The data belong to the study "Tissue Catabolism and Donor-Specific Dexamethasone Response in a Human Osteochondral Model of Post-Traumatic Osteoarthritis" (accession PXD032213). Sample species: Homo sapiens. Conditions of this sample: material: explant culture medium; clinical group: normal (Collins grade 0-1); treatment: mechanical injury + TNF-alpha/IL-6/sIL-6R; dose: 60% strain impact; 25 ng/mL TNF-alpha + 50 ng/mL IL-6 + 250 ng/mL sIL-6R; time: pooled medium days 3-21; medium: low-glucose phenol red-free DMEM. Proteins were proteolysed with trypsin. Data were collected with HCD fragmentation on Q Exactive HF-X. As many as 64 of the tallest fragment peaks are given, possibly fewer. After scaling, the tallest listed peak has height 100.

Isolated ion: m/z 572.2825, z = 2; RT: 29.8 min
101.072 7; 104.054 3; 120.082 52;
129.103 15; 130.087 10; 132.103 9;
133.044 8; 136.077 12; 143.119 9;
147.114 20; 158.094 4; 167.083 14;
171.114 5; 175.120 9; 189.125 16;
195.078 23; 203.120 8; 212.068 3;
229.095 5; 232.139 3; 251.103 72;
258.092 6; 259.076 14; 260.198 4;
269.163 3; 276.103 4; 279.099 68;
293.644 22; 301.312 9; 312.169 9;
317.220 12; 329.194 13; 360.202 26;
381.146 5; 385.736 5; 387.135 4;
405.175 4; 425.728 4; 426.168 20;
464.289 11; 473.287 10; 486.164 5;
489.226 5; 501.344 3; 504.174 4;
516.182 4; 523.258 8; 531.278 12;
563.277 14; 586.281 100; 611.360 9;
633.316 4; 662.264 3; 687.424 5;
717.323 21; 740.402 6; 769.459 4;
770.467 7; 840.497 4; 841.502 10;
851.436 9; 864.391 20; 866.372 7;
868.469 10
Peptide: QM[Oxidation]QEFFGLK
Est. probability: 0.99
Formula: C52H78N12O15S; Cleavages seen: 7 of 8; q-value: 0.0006; Protein: Interstitial collagenase (MMP1, P03956); Residues: 66-74; Residues the ladder does not order: Q1-M2
Annotated peaks:
y1: 147.114
y2: 260.198
y3: 317.220
y4: 464.289
y5: 611.360
y6: 740.402
y7: 868.469
b2: 276.103
y1-H2O: 129.103
y1-NH3: 130.087
y7-NH3: 851.436
y7-H2O²⁺: 425.728
b2-H2O: 258.092
b2-NH3: 259.076
b3-NH3: 387.135
b4-NH3: 516.182
b5-H2O: 662.264
a1: 101.072
prec-H2O²⁺: 563.277
imm M: 104.054
imm F: 120.082
Probably co-isolated: DYFMPC[Carbamidomethyl]PGR, 2+, precursor 571.74. Ions: y1 175.120, b2 279.099, y3 329.194, b3 426.168, y4 489.226, y5 586.281, y6 717.323, y7 864.391